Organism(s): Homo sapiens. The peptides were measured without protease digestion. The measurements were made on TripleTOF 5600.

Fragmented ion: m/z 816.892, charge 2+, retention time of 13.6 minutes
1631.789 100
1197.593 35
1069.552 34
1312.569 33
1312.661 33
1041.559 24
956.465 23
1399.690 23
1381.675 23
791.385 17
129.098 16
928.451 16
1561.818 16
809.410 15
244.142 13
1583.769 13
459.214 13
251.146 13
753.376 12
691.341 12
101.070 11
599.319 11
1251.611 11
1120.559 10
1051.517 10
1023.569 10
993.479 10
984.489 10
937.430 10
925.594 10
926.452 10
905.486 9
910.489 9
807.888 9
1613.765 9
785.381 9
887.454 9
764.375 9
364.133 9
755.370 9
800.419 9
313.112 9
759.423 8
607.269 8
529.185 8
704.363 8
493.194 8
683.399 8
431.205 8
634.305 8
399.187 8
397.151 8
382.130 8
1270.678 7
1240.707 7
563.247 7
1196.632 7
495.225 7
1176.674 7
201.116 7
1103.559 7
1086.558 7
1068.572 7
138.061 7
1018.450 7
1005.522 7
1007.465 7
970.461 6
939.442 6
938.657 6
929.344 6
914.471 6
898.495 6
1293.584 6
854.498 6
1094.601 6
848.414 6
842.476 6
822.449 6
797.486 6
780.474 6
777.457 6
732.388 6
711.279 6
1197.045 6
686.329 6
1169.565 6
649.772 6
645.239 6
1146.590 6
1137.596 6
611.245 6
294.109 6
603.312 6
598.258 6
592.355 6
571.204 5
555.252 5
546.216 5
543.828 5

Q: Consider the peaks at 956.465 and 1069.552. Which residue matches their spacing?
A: The gap amounts to 113.087; the matching residue is leucine or isoleucine (L/I) at residue mass 113.084.

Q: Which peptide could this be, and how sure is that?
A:
1) EDHLRASFLQDSQS (99%)

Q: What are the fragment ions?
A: {"immonium Q": 101.070, "b3-H2O": 364.133, "b3": 382.130, "b4": 495.225, "y5-H2O": 546.216, "b10++": 599.319, "b5-NH3": 634.305, "y12-NH3++": 686.329, "b12-H2O++": 691.341, "b6-H2O": 704.363, "b13-H2O++": 755.370, "b13++": 764.375, "b7-H2O": 791.385, "precursor-H2O++": 807.888, "b7": 809.410, "b8-NH3": 939.442, "b8": 956.465, "a9": 1041.559, "b9-H2O": 1051.517, "b9": 1069.552, "y10-H2O": 1120.559, "b10": 1197.593, "y11": 1251.611, "b11": 1312.661, "b12-H2O": 1381.675, "b12": 1399.690}

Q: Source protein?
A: Macrophage-expressed gene 1 protein (MPEG1, Q2M385), residues 218 to 231.